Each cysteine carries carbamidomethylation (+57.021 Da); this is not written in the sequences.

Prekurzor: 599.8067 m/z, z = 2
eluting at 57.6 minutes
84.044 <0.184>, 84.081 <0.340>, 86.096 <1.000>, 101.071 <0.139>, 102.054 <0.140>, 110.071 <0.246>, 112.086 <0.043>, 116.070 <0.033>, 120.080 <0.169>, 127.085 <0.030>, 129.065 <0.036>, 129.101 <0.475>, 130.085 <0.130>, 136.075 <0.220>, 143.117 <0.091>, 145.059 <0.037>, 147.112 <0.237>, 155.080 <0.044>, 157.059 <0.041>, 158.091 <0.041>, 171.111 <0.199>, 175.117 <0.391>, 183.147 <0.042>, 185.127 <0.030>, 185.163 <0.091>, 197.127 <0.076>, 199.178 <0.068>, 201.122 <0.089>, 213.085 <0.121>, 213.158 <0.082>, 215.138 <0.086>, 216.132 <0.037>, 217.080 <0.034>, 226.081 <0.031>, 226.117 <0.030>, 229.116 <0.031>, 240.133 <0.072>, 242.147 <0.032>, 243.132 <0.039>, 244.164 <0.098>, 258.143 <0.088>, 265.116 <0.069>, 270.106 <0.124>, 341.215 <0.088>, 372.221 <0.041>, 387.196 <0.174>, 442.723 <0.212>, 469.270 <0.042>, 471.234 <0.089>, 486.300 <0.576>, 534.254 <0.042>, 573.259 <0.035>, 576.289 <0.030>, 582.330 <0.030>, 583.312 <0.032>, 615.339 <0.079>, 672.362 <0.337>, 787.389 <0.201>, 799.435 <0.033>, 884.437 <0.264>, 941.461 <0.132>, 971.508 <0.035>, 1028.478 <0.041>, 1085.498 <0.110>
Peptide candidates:
1. LGSGPDGEPTIR (confidence 0.99)
PTMs: none | Molecular formula: C50H83N15O19 | Theoretical neutral mass: 1197.5990 Da | Error: -0.1 ppm | Explained intensity: 58% | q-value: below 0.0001 | From protein: Protein kinase C gamma type (Prkcg, P63318) | Residues: 598-609 | Observed mass: 1197.599 Da | Order not fixed by the main ion series: L1-G2, P9-I11
Ion assignments: 84.044 = imm. E-H2O; 86.096 = imm. L/I; 102.054 = imm. E; 112.086 = imm. R-NH3; 127.085 = internal GP-CO; 143.117 = a2; 145.059 = internal GS; 155.080 = internal GP; 158.091 = y1-NH3; 171.111 = b2; 175.117 = y1; 197.127 = internal TI-H2O; 213.085 = internal PD; 215.138 = internal TI; 240.133 = b3-H2O; 258.143 = b3; 270.106 = internal GPD; 372.221 = y3-NH3; 442.723 = y8++; 469.270 = y4-NH3; 471.234 = y9++; 486.300 = y4; 534.254 = y11-H2O++; 615.339 = y5; 672.362 = y6; 787.389 = y7; 884.437 = y8; 941.461 = y9

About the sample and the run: Sampled organism(s): Mus musculus. Conditions of this sample: treatment: proximity labeling with Lamp1 bait. Protein digestion was performed with trypsin. Fragment spectra were generated by HCD and measured on Q Exactive.